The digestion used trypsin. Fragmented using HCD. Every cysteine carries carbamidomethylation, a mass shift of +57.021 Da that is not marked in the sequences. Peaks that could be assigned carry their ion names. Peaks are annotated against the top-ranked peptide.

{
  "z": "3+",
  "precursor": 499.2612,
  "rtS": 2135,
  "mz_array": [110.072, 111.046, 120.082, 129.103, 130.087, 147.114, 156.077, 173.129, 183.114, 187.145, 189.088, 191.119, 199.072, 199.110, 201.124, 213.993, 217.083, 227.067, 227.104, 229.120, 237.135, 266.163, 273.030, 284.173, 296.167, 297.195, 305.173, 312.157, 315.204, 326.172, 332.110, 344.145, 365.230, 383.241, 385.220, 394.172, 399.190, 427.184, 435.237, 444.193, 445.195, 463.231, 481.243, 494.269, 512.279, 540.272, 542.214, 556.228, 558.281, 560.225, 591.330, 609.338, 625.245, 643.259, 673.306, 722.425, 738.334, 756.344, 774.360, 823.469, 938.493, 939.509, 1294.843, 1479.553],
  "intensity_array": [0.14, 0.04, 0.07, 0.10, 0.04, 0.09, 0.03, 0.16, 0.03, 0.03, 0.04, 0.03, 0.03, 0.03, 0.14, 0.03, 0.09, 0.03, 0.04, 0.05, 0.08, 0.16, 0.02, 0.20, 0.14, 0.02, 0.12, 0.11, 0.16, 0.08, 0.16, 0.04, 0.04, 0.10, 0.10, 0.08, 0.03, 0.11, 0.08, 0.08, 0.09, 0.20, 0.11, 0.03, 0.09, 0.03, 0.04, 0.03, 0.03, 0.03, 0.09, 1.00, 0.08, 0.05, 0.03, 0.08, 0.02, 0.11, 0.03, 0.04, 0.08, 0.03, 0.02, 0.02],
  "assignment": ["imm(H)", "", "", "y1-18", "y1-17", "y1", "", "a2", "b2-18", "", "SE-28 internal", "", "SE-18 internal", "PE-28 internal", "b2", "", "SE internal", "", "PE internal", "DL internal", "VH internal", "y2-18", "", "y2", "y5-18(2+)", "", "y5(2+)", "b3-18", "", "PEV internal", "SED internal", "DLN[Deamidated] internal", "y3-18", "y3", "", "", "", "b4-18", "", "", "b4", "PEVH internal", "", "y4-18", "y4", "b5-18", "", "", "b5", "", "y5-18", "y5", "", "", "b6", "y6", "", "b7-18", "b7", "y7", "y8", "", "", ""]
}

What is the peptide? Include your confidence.
LSEDLN[Deamidated]TIPEVHK [99%]

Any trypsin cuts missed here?
No.